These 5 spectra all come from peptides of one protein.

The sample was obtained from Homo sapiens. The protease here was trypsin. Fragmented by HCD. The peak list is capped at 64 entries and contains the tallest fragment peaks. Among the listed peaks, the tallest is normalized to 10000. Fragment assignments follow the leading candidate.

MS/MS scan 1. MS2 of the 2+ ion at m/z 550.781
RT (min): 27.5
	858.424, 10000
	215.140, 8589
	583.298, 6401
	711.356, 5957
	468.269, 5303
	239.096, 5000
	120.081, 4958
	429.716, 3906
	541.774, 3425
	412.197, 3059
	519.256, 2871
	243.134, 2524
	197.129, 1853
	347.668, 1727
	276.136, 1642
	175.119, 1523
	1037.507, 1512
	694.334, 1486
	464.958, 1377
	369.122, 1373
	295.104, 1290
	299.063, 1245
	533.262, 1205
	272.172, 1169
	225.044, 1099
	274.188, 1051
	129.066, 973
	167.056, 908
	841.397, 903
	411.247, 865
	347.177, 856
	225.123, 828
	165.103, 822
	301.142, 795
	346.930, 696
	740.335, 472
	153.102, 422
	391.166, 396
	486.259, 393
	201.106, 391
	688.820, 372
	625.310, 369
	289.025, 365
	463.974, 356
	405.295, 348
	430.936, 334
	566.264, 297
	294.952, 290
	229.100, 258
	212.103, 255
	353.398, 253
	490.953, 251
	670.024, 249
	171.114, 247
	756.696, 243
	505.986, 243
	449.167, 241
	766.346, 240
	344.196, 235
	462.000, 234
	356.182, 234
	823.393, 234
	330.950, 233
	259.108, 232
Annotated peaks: 175.119: y1 +R, 274.188: y2 +V, 411.247: y3 +H, 468.269: y4 +G, 583.298: y5 +N(deam), 711.356: y6 +Q, 356.182: y6^2+, 858.424: y7 +F, 429.716: y7^2+, 486.259: y8^2+ +I, 243.134: b2 +EI, 566.264: y5-NH3, 694.334: y6-NH3, 347.668: y6-NH3^2+, 841.397: y7-NH3, 225.123: b2-H2O, 215.140: a2, 541.774: precursor-H2O^2+, 276.136: internal-FQ, 391.166: internal-FQN(deam), 120.081: immonium F
Assignment: EIFQN(deam)GHVR
Match probability: 99%

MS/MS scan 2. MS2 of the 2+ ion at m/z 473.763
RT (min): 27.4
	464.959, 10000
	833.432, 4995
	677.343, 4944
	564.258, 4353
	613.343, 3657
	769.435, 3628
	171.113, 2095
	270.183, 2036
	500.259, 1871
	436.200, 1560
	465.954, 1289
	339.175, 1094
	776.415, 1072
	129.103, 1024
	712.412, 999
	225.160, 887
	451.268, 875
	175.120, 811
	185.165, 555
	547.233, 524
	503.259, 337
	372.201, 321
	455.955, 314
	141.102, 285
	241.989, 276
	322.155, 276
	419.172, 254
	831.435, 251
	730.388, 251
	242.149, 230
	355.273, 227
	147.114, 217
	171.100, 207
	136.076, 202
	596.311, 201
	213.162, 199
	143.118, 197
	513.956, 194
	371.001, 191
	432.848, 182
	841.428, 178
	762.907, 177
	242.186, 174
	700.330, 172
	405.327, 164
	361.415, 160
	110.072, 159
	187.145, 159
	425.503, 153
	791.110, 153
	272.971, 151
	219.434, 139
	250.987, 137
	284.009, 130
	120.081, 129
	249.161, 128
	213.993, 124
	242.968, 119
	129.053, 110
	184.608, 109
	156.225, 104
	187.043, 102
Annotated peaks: 175.120: y1 +R, 322.155: y2 +M(ox), 436.200: y3 +N, 564.258: y4 +Q, 677.343: y5 +L, 339.175: y5^2+, 776.415: y6 +V, 833.432: y7 +G, 171.113: b2 +IG, 270.183: b3 +V, 372.201: y3-CH4SO, 419.172: y3-NH3, 500.259: y4-CH4SO, 547.233: y4-NH3, 613.343: y5-CH4SO, 712.412: y6-CH4SO, 769.435: y7-CH4SO, 143.118: a2, 242.186: a3, 185.165: internal-VL-CO, 213.162: internal-VL, 242.149: internal-LQ
Assignment: IGVLQNM(ox)R
Match probability: 99%

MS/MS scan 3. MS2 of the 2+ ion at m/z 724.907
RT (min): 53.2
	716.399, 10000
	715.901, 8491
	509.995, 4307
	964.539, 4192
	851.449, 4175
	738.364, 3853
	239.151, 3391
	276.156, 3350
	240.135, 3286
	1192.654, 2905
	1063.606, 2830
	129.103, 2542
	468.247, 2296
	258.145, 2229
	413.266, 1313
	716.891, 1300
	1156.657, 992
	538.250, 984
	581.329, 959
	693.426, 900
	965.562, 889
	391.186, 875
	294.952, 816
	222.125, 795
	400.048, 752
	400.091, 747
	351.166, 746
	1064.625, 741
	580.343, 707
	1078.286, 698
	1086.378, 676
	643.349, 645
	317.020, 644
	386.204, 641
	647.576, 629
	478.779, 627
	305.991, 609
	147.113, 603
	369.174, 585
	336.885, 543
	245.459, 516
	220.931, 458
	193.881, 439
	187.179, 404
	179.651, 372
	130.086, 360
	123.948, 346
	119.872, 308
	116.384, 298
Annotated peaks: 147.113: y1 +K, 276.156: y2 +E, 391.186: y3 +D, 538.250: y4 +F, 738.364: y6 +SL, 851.449: y7 +L, 964.539: y8 +L, 1063.606: y9 +V, 1192.654: y10 +E, 386.204: b3 +QKE, 129.103: y1-H2O, 130.086: y1-NH3, 258.145: y2-H2O, 239.151: b2-H2O, 240.135: b2-NH3, 369.174: b3-NH3, 468.247: b4-NH3, 580.343: b5-H2O, 581.329: b5-NH3, 693.426: b6-H2O, 643.349: b11-NH3^2+, 715.901: precursor-H2O^2+, 716.399: precursor-NH3^2+
Assignment: QKEVLLSLFDEK
Match probability: 99%

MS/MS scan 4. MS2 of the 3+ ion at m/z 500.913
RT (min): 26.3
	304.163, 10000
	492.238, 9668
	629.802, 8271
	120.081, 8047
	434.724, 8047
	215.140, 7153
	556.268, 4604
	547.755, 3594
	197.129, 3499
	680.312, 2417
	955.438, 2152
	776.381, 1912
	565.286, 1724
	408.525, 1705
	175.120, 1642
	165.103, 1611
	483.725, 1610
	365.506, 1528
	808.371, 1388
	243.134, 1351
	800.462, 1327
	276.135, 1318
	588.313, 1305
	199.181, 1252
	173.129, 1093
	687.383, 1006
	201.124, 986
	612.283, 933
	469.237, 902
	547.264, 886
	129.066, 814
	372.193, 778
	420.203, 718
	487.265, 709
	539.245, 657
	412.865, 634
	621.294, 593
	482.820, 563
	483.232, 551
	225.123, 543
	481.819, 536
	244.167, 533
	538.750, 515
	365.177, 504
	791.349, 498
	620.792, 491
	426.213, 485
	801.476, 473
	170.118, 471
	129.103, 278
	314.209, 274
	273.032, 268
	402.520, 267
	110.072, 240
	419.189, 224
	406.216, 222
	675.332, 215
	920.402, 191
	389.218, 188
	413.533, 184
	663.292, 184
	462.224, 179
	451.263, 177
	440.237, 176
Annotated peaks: 175.120: y1 +R, 304.163: y2 +E, 419.189: y3 +D, 406.216: y6^2+ +HVR, 434.724: y7^2+ +G, 492.238: y8^2+ +N(deam), 556.268: y9^2+ +Q, 629.802: y10^2+ +F, 420.203: y10^3+, 243.134: b2 +EI, 426.213: y7-NH3^2+, 483.232: y8-H2O^2+, 483.725: y8-NH3^2+, 547.264: y9-H2O^2+, 547.755: y9-NH3^2+, 620.792: y10-H2O^2+, 621.294: y10-NH3^2+, 225.123: b2-H2O, 372.193: b3-H2O, 215.140: a2, 276.135: internal-FQ, 389.218: internal-IFQ, 110.072: immonium H, 120.081: immonium F
Assignment: EIFQN(deam)GHVRDER
Match probability: 99%

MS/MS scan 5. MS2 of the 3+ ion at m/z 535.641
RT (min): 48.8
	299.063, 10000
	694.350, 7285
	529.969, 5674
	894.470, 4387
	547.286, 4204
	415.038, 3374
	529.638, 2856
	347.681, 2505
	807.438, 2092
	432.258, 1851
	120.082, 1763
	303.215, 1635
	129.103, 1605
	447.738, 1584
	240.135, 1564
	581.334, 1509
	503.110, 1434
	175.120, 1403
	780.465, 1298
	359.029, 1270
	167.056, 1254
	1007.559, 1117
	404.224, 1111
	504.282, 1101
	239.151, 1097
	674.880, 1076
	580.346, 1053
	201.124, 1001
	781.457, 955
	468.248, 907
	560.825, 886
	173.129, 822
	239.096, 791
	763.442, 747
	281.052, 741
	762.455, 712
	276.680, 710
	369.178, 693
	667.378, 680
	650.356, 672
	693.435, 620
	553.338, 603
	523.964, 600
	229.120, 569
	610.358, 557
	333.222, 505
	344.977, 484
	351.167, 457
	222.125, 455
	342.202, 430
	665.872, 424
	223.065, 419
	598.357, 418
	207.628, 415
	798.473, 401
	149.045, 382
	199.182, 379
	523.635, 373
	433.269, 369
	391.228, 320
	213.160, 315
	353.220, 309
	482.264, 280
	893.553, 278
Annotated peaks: 175.120: y1 +R, 303.215: y2 +K, 432.258: y3 +E, 547.286: y4 +D, 694.350: y5 +F, 347.681: y5^2+, 807.438: y6 +L, 404.224: y6^2+, 894.470: y7 +S, 447.738: y7^2+, 1007.559: y8 +L, 504.282: y8^2+, 560.825: y9^2+ +L, 610.358: y10^2+ +V, 674.880: y11^2+ +E, 598.357: b5, 798.473: b7 +LS, 207.628: y3-H2O^2+, 665.872: y11-H2O^2+, 239.151: b2-H2O, 240.135: b2-NH3, 369.178: b3-NH3, 468.248: b4-NH3, 580.346: b5-H2O, 581.334: b5-NH3, 693.435: b6-H2O, 780.465: b7-H2O, 391.228: b7-NH3^2+, 893.553: b8-H2O, 529.638: precursor-H2O^3+, 529.969: precursor-NH3^3+, 173.129: internal-LS-CO, 201.124: internal-LS, 213.160: internal-VL, 229.120: internal-EV, 342.202: internal-EVL, 120.082: immonium F
Assignment: QKEVLLSLFDEKR
Match probability: 99%

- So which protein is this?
  Tryptophan 2,3-dioxygenase (TDO2, P48775).

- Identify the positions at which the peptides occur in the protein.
  EIFQNGHVR (95-103), EIFQNGHVRDER (95-106), IGVLQNMR (165-172), QKEVLLSLFDEK (260-271), QKEVLLSLFDEKR (260-272).

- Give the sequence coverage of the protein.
  covered=33; length=406 residues; coverage=8%